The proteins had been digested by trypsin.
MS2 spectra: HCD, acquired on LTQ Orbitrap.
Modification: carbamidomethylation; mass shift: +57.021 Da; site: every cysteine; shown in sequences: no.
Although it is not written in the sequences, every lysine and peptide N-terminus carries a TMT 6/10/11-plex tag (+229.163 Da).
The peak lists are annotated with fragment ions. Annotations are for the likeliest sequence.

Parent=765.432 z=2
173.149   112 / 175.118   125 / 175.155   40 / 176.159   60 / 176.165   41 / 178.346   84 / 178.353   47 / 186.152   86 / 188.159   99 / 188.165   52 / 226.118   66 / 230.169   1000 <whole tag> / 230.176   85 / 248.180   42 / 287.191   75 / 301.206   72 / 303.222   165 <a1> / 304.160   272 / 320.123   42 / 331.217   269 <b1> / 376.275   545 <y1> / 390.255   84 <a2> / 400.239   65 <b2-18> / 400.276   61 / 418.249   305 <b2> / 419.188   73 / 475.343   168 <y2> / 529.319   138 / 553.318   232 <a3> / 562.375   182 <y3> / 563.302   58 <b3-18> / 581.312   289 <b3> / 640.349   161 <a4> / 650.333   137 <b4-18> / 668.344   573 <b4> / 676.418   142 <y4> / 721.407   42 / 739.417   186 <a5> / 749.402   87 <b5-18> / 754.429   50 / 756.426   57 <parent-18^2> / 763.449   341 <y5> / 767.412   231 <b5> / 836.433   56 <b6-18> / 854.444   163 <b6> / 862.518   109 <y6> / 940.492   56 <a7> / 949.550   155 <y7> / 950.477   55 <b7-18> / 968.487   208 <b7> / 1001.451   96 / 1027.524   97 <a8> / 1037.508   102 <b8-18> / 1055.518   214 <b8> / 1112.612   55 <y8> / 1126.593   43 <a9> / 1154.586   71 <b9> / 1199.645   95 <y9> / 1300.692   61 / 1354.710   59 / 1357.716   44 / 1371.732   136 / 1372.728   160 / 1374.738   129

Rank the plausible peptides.
TSYSVSNSVK - 99%

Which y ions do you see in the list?
y1, y2, y3, y4, y5, y6, y7, y8 and y9.

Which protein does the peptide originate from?
Cathepsin B (Ctsb, P10605, Mus musculus), residues 228 to 237.

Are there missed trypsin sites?
No missed cleavages.